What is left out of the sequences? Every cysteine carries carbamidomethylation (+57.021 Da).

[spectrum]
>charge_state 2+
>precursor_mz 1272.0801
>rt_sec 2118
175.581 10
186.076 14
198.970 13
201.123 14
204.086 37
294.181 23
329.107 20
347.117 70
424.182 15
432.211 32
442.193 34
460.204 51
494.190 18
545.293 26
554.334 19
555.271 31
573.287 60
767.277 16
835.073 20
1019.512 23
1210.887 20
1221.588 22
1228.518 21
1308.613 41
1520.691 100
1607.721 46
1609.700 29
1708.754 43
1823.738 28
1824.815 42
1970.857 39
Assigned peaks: {"294.181": "y2", "554.334": "y4", "1019.512": "y8", "1221.588": "y10", "1308.613": "y11", "1520.691": "y13", "1607.721": "y14", "1708.754": "y15", "1970.857": "y17", "347.117": "b4", "460.204": "b5", "573.287": "b6", "329.107": "b4-18", "442.193": "b5-18", "555.271": "b6-18", "432.211": "a5", "545.293": "a6"}
Putative peptide: SSGDILFDTSPDSSDSNTYFIFK [99%]
Mods: none
Elemental formula: C113H163N25O42
Monoisotopic mass: 2542.1387 Da
Mass error: +2.7 ppm
Matched intensity: 70%
Order not fixed by the main ion series: S1-D4, F7-D8, P11-D12, S14-D15, S16-Y19, F20-I21, F22-K23

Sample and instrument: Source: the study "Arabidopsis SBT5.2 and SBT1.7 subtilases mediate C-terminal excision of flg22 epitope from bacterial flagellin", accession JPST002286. Conditions of this sample: organism: Arabidopsis thaliana; strain: Columbia; material: native 2D gel piece of submerged culture medium; genotype: wild type; medium: B5 liquid medium with 1% sucrose; extract: in-gel Lys-C/trypsin digest. The peptides come from proteins digested with trypsin. Instrument used: Q Exactive. Fragmentation used: HCD.